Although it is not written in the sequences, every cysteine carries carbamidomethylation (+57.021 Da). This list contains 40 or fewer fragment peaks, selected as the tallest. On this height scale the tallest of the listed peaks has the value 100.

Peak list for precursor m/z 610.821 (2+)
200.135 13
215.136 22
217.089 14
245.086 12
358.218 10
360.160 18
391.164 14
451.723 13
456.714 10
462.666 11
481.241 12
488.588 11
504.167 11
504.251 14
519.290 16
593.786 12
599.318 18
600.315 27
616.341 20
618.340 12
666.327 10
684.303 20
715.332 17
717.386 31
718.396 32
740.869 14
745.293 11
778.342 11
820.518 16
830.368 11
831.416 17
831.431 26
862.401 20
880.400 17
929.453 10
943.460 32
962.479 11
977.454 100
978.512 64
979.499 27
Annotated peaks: 616.34 y5; 717.39 y6; 831.43 y7; 978.51 y8; 504.25 b4; 599.32 y5-17; 481.24 y8-17^2; 830.37 b7-17; 215.14 a2
Proposed peptide: EIFNTNQNIK
P(correct): 0.90
Modified residues: none; Monoisotopic mass: 1219.6197 Da; Cleavages seen: 4 of 9; From protein: Glycosyltransferase 2-like domain-containing protein (SAMN05444388_11066, A0A1M5SNB3)

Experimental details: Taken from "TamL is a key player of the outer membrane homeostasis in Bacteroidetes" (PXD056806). Material from Flavobacterium johnsoniae was analysed. The sample: medium: CYE medium. Protease for the digest: trypsin. Measurements were performed with timsTOF Pro as the instrument.